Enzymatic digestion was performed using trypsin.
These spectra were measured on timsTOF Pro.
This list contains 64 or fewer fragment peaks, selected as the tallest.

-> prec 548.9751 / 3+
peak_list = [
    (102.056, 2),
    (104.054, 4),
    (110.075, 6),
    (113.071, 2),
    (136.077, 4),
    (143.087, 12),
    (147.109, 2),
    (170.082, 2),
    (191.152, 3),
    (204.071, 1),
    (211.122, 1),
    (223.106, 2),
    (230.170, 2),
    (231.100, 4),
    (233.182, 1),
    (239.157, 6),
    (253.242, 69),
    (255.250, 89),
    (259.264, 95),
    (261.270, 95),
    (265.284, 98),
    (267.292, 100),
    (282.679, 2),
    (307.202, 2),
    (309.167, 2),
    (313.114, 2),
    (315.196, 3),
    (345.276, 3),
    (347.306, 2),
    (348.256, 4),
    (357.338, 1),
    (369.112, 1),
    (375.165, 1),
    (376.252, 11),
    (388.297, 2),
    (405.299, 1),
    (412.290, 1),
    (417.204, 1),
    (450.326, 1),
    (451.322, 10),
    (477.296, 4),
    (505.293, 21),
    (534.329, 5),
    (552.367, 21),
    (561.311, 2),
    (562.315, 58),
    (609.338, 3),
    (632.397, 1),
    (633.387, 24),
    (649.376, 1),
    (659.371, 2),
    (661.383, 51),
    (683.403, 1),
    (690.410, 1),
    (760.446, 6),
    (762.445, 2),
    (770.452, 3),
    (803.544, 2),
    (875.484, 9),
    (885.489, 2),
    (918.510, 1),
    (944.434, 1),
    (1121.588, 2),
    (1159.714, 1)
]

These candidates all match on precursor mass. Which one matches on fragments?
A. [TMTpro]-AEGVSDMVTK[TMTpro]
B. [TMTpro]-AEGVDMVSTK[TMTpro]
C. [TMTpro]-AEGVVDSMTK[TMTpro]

[TMTpro]-AEGVVDSMTK[TMTpro], labeled C. Matched fragment ions of the b and y series: 6 for A, 6 for B and 10 for C.

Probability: 0.99
Labelled peaks: 102.056 (immonium E), 104.054 (immonium M), 348.256 (a1), 376.252 (b1), 451.322 (y1), 477.296 (a2), 505.293 (b2), 534.329 (a3), 552.367 (y2), 562.315 (b3), 633.387 (a4), 661.383 (b4), 683.403 (y3), 760.446 (b5), 770.452 (y4), 875.484 (b6)